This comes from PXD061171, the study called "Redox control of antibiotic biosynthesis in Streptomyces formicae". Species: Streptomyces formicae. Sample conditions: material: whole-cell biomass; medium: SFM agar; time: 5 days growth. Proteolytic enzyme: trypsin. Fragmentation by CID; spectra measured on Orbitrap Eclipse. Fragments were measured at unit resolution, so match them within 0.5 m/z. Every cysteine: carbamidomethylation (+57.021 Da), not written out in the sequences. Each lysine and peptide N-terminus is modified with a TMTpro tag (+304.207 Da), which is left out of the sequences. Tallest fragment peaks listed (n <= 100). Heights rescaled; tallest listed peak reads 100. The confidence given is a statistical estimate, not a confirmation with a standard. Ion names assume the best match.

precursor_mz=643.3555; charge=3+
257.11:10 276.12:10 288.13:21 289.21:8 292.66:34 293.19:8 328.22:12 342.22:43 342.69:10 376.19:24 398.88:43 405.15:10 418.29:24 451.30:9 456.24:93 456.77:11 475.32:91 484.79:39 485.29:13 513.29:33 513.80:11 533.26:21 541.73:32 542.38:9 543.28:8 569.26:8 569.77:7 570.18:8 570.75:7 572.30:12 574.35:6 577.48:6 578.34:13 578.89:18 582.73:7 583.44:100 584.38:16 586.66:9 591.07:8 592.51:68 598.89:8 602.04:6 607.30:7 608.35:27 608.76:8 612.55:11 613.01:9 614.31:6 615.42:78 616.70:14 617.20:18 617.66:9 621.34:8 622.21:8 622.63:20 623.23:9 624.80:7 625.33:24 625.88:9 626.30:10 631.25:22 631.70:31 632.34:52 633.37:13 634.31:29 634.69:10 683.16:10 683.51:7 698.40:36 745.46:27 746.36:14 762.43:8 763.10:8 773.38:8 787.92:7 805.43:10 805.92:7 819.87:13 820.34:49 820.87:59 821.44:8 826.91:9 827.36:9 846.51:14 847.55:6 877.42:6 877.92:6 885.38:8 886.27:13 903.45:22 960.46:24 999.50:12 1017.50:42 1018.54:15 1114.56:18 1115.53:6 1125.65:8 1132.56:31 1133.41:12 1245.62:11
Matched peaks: 276.12 is y2+, 405.15 is y3+, 533.26 is y4+, 632.34 is y5+, 745.46 is y6+, 846.51 is y7+, 903.45 is y8+, 960.46 is y9+, 1017.50 is y10+, 1132.56 is y11+, 1245.62 is y12+, 623.23 is y12++, 257.11 is b2++, 292.66 is b3++, 683.51 is b4+, 342.22 is b4++, 398.88 is b5++, 456.24 is b6++, 484.79 is b7++, 541.73 is b9++, 592.51 is b10++, 698.40 is b12++, 762.43 is b13++, 826.91 is b14++, 877.42 is b15++, 1114.56 is y11-H2O+, 583.44 is b10-H2O++, 513.29 is b2+ or b8++, 633.37 is y5+ isotope, 746.36 is y6+ isotope, 847.55 is y7+ isotope, 1018.54 is y10+ isotope, 1133.41 is y11+ isotope
ID: HAAVLN[Deamidated]GGGTIVQETR (prob. 0.99)
Mods: deamidation on N6; Elemental formula: C76[13C]7H139N23[15N]2O27; Mass error: -0.1 ppm; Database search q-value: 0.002; Stretches of unproven order: H1-A2